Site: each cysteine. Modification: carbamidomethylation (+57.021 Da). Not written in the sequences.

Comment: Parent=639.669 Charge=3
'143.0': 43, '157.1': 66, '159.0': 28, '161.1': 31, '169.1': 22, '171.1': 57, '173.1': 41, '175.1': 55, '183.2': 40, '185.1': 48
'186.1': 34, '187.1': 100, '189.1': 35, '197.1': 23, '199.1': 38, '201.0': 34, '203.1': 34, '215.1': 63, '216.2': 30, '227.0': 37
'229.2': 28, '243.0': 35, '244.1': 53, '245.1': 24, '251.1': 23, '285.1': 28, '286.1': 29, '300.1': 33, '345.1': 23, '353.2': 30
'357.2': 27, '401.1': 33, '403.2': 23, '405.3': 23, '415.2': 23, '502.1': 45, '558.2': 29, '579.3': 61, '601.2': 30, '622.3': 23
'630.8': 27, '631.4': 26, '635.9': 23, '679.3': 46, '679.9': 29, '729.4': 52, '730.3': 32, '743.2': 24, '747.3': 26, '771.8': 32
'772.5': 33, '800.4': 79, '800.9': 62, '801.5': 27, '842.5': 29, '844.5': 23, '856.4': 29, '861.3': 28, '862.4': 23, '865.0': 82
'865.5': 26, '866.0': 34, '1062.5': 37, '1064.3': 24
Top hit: STEGGQSLDSLIKVTPER, very strong
Backbone bonds with an ion: 12 of 17; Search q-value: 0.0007; Taxon: Homo sapiens; Measured neutral mass: 1915.985 Da
Marked peaks: 157.1 = y_1-H2O, 161.1 = a_2, 175.1 = y_1, 189.1 = b_2, 286.1 = y_2-H2O, 357.2 = b_4-H2O, 401.1 = y_3, 502.1 = y_4, 579.3 = y_10++, 601.2 = y_5, 635.9 = y_11++, 679.3 = y_12++, 729.4 = y_6, 730.3 = y_6 iso1, 743.2 = y_13++ or b_8-NH3, 771.8 = y_14++, 800.4 = y_15++, 842.5 = y_7, 865.0 = y_16++

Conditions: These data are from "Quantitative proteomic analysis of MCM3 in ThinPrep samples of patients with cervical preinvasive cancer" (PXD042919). Organism(s): Homo sapiens. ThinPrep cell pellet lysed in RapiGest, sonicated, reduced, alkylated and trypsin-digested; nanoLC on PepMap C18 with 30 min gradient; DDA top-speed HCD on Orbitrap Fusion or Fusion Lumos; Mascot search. Recorded for this sample: material: cervical cytology cells (ThinPrep liquid-based sample); method: Orbitrap Fusion Lumos, DDA. Digestion was done with trypsin. Low-resolution MS/MS; allow 0.5 m/z on fragment masses.